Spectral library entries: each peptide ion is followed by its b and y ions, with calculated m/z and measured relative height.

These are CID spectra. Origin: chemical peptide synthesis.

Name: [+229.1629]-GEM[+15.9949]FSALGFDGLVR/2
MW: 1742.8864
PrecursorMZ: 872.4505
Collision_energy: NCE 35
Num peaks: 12
416.234 14 b2
444.293 100 y4
763.410 14 y7
797.370 10 b5
876.494 5 y8
947.531 10 y9
981.491 10 b7
1034.563 10 y10
1181.631 10 y11
1300.608 52 b10
1328.667 5 y12
1569.782 5 b13

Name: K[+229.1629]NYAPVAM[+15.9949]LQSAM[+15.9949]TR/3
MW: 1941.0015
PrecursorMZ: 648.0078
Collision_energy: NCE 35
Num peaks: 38
276.167 6 y2
318.189 7 b3 2+
353.708 10 b4 2+
355.169 1 y6 2+
402.234 8 b5 2+
411.711 2 y7 2+
423.202 17 y3
451.768 7 b6 2+
472.308 16 b2
485.228 3 y8 2+
487.287 15 b7 2+
494.239 22 y4
520.747 8 y9 2+
560.805 32 b8 2+
570.281 3 y10 2+
581.271 46 y5
617.347 49 b9 2+
618.807 100 y11 2+
635.371 12 b3
654.326 1 y12 2+
681.376 65 b10 2+
706.409 63 b4
709.330 34 y6
724.892 37 b11 2+
735.858 3 y13 2+
760.411 32 b12 2+
792.879 3 y14 2+
803.461 2 b5
822.414 13 y7
833.928 28 b13 2+
884.452 16 b14 2+
902.530 8 b6
969.449 11 y8
973.567 5 b7
1040.486 9 y9
1120.602 2 b8
1139.555 2 y10
1236.608 14 y11

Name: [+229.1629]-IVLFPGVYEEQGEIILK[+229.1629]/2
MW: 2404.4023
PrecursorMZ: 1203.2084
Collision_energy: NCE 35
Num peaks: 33
343.254 5 b1
376.276 6 y1
442.323 22 b2
489.360 9 y2
555.407 44 b3
602.444 8 y3
702.475 54 b4
715.528 6 y4
799.528 1 b5
803.948 1 y12 2+
844.570 2 y5
852.474 6 y13 2+
856.549 4 b6
901.592 8 y6
926.009 4 y14 2+
955.618 12 b7
1029.651 6 y7
1118.681 5 b8
1158.693 7 y8
1247.724 4 b9
1287.736 7 y9
1376.766 5 b10
1450.799 20 y10
1504.825 4 b11
1549.867 4 y11
1561.846 1 b12
1606.889 7 y12
1690.889 6 b13
1703.942 100 y13
1803.973 5 b14
1851.010 18 y14
1917.057 5 b15
1964.094 6 y15

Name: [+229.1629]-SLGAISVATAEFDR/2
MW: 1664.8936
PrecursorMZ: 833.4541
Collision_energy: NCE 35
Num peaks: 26
290.146 2 y2
317.202 32 b1
430.286 29 b2
437.214 31 y3
487.308 50 b3
558.345 98 b4
566.257 7 y4
637.294 11 y5
671.429 75 b5
675.357 1 y13 2+
738.342 21 y6
758.461 51 b6
809.379 41 y7
857.529 25 b7
908.447 24 y8
928.567 45 b8
995.479 100 y9
1029.614 22 b9
1100.651 8 b10
1108.563 53 y10
1179.600 25 y11
1229.694 39 b11
1236.622 75 y12
1349.706 37 y13
1376.762 5 b12
1491.789 63 b13

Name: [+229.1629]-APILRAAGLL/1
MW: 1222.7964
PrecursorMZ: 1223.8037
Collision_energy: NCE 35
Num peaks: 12
398.260 3 b2
511.344 20 b3
600.383 5 y6
624.428 30 b4
713.467 7 y7
780.529 45 b5
826.551 2 y8
851.566 13 b6
922.604 14 b7
923.604 42 y9
979.625 32 b8
1092.709 100 b9

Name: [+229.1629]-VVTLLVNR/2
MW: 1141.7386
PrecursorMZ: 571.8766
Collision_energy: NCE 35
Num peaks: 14
175.119 11 y1
289.162 3 y2
329.239 49 b1
388.230 6 y3
428.307 28 b2
501.314 11 y4
529.355 20 b3
614.398 17 y5
642.439 55 b4
715.446 44 y6
755.523 85 b5
814.515 100 y7
854.591 42 b6
968.634 25 b7

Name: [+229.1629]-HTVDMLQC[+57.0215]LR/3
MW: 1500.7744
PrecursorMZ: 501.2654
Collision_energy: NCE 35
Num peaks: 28
175.119 9 y1
184.118 4 b1 2+
234.642 8 b2 2+
284.176 21 b3 2+
288.203 17 y2
341.690 100 b4 2+
345.192 7 y5 2+
367.229 14 b1
407.210 81 b5 2+
410.712 11 y6 2+
448.234 60 y3
463.752 52 b6 2+
468.277 42 b2
517.760 4 y8 2+
527.781 35 b7 2+
567.345 17 b3
568.284 16 y9 2+
576.292 84 y4
607.797 27 b8 2+
664.339 23 b9 2+
682.372 25 b4
689.376 35 y5
813.413 22 b5
820.417 13 y6
926.497 6 b6
935.444 42 y7
1034.512 1 y8
1054.555 2 b7

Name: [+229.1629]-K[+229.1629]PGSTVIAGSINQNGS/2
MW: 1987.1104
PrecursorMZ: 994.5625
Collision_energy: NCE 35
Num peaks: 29
405.173 3 y4
519.216 10 y5
587.428 100 b1
606.889 11 b8 2+
632.300 4 y6
635.400 18 b9 2+
678.916 31 b10 2+
684.481 3 b2
719.332 2 y7
735.458 13 b11 2+
741.502 6 b3
776.353 9 y8
792.480 42 b12 2+
828.534 6 b4
847.390 24 y9
856.509 72 b13 2+
913.530 77 b14 2+
929.582 16 b5
942.041 60 b15 2+
960.474 11 y10
1028.651 43 b6
1059.543 2 y11
1141.734 77 b7
1212.772 58 b8
1269.793 17 b9
1356.825 20 b10
1401.697 43 y15
1469.909 28 b11
1583.952 9 b12

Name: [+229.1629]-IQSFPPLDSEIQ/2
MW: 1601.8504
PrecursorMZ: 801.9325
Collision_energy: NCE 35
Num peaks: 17
343.254 7 b1
471.313 4 b2
476.235 1 y4
558.345 4 b3
591.262 1 y5
704.346 7 y6
705.413 100 b4
898.452 47 y8
899.519 18 b6
1012.603 8 b7
1045.520 2 y9
1127.630 4 b8
1132.552 1 y10
1214.662 2 b9
1260.611 2 y11
1343.704 9 b10
1456.788 3 b11

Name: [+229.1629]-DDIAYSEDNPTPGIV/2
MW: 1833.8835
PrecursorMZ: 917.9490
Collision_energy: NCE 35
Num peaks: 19
345.197 3 b1
385.245 41 y4
460.224 3 b2
486.292 9 y5
573.308 7 b3
583.345 15 y6
644.345 11 b4
697.388 4 y7
807.409 31 b5
812.415 3 y8
894.441 8 b6
941.457 1 y9
1023.483 5 b7
1028.490 15 y10
1138.510 9 b8
1191.553 4 y11
1252.553 49 b9
1262.590 3 y12
1450.654 100 b11

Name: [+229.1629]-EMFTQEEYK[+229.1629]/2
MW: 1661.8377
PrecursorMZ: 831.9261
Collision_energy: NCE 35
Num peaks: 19
359.213 60 b1
376.276 84 y1
463.245 5 y5 2+
490.253 63 b2
513.769 5 y6 2+
539.339 100 y2
587.303 5 y7 2+
637.322 74 b3
668.382 79 y3
738.369 44 b4
797.424 51 y4
866.428 42 b5
925.483 35 y5
995.471 77 b6
1026.531 93 y6
1124.513 86 b7
1173.599 70 y7
1287.576 35 b8
1304.639 49 y8

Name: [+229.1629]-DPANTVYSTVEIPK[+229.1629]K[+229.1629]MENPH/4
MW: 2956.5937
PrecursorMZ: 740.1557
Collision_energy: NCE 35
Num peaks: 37
253.130 3 y2
345.197 6 b1
442.250 3 b2
480.280 2 y8 3+
496.215 6 y4
513.287 10 b3
517.974 5 y9 3+
560.988 3 y10 3+
594.011 8 y11 3+
627.330 17 b4
627.694 13 y12 3+
656.704 15 y13 3+
671.389 2 y7 2+
711.059 45 y14 3+
719.916 44 y8 2+
728.378 26 b5
776.458 27 y9 2+
777.764 12 y16 3+
815.779 3 y17 3+
821.469 4 b16 3+
827.446 41 b6
839.458 1 y18 3+
840.979 92 y10 2+
864.483 18 b17 3+
871.809 3 y19 3+
890.513 47 y11 2+
902.498 46 b18 3+
934.849 7 b19 3+
941.037 37 y12 2+
984.513 72 y6
987.551 1 b14 2+
990.509 9 b7
1066.085 100 y14 2+
1077.541 4 b8
1115.619 3 y15 2+
1166.143 1 y16 2+
1178.589 2 b9

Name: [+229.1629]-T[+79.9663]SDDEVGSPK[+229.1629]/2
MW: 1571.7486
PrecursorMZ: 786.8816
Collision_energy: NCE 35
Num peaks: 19
358.729 2 y5 2+
376.276 15 y1
411.184 9 b1
473.328 36 y2
498.216 2 b2
560.361 7 y3
613.243 21 b3
617.382 32 y4
716.450 19 y5
728.270 100 b4
845.493 34 y6
857.313 9 b5
956.381 17 b6
960.520 27 y7
1013.403 5 b7
1075.547 5 y8
1100.435 5 b8
1162.579 22 y9
1197.487 7 b9